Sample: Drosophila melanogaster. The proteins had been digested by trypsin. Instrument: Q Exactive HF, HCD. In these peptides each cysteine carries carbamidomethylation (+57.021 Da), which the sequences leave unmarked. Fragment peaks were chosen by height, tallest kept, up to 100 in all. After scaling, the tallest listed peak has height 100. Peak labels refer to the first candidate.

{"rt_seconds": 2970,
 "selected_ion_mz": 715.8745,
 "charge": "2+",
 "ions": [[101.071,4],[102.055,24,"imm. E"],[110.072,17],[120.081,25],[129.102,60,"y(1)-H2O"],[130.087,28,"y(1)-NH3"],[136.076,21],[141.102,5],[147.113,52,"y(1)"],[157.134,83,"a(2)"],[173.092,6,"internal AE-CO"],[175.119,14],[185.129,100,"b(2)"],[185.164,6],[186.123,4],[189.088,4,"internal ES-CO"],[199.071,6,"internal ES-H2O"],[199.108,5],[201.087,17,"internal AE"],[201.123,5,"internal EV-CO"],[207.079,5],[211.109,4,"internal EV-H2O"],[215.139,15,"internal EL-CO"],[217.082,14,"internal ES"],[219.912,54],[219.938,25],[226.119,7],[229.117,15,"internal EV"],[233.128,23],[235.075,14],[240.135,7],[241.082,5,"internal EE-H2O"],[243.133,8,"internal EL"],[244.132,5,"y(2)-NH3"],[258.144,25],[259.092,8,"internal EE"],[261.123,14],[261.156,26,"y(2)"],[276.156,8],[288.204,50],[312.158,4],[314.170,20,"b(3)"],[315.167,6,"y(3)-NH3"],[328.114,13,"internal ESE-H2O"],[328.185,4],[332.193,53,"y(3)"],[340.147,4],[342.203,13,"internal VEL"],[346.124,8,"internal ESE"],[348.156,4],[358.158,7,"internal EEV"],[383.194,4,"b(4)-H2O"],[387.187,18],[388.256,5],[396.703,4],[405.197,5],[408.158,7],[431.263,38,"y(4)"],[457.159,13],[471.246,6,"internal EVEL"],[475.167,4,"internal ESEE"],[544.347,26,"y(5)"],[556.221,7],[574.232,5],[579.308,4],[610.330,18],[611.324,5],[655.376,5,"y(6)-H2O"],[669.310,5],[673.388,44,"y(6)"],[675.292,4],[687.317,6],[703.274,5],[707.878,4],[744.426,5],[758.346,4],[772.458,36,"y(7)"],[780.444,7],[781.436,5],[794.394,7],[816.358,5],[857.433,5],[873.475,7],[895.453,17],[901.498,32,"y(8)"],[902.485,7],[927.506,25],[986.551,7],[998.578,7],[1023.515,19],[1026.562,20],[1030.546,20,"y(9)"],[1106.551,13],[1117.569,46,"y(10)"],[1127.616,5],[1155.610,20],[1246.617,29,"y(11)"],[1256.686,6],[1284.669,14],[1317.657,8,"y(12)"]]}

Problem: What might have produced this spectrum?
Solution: LAESEEVELVANK [confident]
Likely interfering peptide: RPLQDIGFVEEK [z=2] - y(2) 276.156, y(3) 405.197, b(5) 610.330, b(8) 927.506, b(10) 1155.610